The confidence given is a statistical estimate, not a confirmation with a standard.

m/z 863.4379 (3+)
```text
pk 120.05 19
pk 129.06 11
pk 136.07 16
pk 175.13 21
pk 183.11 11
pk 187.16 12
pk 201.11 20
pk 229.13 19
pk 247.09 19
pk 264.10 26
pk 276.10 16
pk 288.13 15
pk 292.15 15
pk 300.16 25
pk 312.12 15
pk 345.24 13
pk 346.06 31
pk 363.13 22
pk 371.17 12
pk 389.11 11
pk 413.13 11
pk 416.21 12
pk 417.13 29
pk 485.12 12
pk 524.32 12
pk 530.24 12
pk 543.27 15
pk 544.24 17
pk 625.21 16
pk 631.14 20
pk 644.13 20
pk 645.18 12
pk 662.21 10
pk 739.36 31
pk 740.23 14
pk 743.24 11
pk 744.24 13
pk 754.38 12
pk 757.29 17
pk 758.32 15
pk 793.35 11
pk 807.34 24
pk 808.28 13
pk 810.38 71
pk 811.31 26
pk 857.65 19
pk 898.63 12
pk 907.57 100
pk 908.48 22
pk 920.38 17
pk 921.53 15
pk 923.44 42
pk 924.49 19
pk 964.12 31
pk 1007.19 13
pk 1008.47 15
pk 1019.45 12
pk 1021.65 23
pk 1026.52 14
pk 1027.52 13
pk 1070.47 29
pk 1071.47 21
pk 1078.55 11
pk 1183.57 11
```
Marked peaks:
120.05 imm F
136.07 imm Y
175.13 y1
264.10 a2
288.13 y2
292.15 b2
346.06 b3-NH3
363.13 b3
417.13 b4-NH3
524.32 y4
530.24 b5-NH3
625.21 y5
662.21 b6
739.36 y6
740.23 y6 iso1
757.29 b7-H2O
793.35 y7-NH3
810.38 y7
811.31 y7 iso1
857.65 parent-H2O+++
907.57 y16++
923.44 y8
924.49 y8 iso1
964.12 y17++
1021.65 y18++
1070.47 y9
1071.47 y9 iso1
1183.57 y10
First choice: QYAALDLPDSSEDLFIANTHVLR (prob. 99%)
Elemental formula: C115H178N30O38
Bond coverage: 14 of 22
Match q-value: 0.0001
Taxon: Drosophila melanogaster
Precursor neutral mass: 2587.292 Da

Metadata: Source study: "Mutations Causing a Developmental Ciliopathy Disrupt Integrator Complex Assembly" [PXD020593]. Organisms in this study: Drosophila melanogaster and Homo sapiens. Experimental condition: strain: S2. The protease here was trypsin. Instrument: Orbitrap Fusion. Fragment masses are of low resolution, good to about 0.5 m/z.